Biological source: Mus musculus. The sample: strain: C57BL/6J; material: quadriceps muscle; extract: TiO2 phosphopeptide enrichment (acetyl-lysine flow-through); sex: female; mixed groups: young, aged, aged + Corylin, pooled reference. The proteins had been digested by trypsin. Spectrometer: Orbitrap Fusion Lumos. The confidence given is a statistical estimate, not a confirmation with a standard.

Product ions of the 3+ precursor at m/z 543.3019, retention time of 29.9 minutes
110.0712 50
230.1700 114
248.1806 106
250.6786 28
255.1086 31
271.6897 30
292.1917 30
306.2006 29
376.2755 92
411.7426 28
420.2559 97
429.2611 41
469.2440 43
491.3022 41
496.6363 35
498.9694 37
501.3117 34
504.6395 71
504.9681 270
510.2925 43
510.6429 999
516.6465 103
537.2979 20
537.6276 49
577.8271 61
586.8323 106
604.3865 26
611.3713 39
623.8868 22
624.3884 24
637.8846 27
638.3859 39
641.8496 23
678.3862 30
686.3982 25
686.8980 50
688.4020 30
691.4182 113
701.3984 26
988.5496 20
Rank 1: [TMT6plex]-RRS[Phospho]LDSLDK[TMT6plex]
Match confidence: tentative
Not ruled out: [TMT6plex]-RRS[Phospho]LDSIDK[TMT6plex] (tentative)
Observed mass: 1626.884 Da
Marked peaks (best match):
mz,ion
510.64,parent-H3PO4^3
230.17,tag ion
691.42,y(4)
420.26,b(5)-H3PO4^2
376.28,y(1)
577.83,b(8)-H3PO4^2
537.63,parent-NH3^3
469.24,b(5)^2
491.30,y(2)
271.69,b(2)^2
306.20,b(3)-H3PO4^2
604.39,y(3)
537.30,parent-H2O^3
988.55,y(7)-H3PO4